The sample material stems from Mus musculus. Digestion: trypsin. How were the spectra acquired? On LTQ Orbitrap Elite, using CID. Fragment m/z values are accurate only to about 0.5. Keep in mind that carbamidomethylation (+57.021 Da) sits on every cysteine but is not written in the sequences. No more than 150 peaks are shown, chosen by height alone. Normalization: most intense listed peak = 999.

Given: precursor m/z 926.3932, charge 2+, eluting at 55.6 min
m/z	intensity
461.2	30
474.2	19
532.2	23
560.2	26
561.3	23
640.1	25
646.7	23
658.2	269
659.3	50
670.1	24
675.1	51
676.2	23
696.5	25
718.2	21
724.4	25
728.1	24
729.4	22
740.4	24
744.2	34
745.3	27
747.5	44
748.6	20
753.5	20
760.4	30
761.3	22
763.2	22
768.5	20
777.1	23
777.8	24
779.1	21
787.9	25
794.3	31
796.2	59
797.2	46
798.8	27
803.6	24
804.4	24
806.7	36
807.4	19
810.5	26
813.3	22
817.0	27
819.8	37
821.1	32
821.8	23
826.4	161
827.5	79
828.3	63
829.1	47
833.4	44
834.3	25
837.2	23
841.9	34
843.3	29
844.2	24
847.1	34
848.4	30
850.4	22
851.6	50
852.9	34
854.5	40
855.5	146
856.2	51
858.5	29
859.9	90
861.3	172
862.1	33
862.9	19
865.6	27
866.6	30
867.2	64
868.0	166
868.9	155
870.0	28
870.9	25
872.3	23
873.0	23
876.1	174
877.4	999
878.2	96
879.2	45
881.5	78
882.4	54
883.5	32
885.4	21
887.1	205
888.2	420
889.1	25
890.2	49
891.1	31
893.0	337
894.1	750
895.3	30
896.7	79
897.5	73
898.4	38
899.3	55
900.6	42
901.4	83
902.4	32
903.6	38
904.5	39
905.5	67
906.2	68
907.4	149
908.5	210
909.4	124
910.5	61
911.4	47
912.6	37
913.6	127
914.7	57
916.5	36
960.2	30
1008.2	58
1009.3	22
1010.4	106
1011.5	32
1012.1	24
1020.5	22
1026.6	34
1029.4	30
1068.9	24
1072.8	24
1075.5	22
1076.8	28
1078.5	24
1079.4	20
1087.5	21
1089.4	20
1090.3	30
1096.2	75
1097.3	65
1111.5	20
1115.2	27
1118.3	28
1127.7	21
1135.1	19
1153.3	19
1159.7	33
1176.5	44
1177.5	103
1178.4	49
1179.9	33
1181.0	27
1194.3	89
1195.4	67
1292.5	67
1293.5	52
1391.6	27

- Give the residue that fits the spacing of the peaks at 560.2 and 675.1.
  The spacing of 114.9 matches aspartate (D), whose residue mass is 115.0.

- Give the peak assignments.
  474.2 [y4]; 658.2 [y6]; 826.4 [y8]; 1010.4 [y10]; 1177.5 [y11]; 1292.5 [y12]; 1391.6 [y13]; 861.3 [y16^2+]; 461.2 [b4]; 560.2 [b5]; 675.1 [b6]; 1194.3 [b11]; 1079.4 [y11-H3PO4]; 744.2 [b7-H3PO4]; 877.4 [precursor-H3PO4^2+]; 659.3 [y6 M+1]; 676.2 [b6 M+1]; 827.5 [y8 M+1]; 1011.5 [y10 M+1]; 1178.4 [y11 M+1]; 1195.4 [b11 M+1]

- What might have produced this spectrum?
  MEAEVDS[+79.9663]PSPAPSLGER
Estimated confidence: very likely
Alternative assignments: MEAEVDSPS[+79.9663]PAPSLGER (long shot)
The peaks do not settle the modification site.

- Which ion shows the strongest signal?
  Assignment for m/z 877.4: precursor-H3PO4^2+, i.e. the whole peptide after loss of phosphoric acid.